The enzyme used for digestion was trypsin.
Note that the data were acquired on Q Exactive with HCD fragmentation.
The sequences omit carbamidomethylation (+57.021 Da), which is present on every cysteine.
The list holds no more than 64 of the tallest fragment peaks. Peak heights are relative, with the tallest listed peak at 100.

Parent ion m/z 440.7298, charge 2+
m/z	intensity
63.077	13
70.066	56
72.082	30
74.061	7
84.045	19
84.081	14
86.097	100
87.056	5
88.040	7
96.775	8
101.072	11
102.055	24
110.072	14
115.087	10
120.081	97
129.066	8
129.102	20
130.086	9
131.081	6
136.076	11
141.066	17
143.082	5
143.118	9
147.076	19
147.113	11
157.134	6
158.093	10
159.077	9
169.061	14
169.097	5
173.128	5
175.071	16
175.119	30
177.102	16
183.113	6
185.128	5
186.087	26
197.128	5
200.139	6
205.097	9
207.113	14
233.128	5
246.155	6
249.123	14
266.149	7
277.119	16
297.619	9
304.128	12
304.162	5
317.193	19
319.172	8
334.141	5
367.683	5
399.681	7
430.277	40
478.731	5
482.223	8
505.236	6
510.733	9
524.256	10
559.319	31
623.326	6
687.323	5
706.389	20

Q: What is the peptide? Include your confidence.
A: SSFELAAR
Conf.: 0.99
Could also be: none

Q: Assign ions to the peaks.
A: 84.045 [imm(E-H2O)], 86.097 [imm(L/I)], 102.055 [imm(E)], 115.087 [internal AA-CO], 120.081 [imm(F)], 143.082 [internal AA], 147.076 [a2], 157.134 [internal LA-CO], 158.093 [y1-NH3], 175.071 [b2], 175.119 [y1], 185.128 [internal LA], 246.155 [y2], 249.123 [internal FE-CO], 277.119 [internal FE], 304.128 [b3-H2O], 317.193 [y3], 430.277 [y4], 559.319 [y5], 706.389 [y6]

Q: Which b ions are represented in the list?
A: b2.

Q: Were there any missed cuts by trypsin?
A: Missed cleavages: none.

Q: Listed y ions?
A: y1, y2, y3, y4, y5 and y6.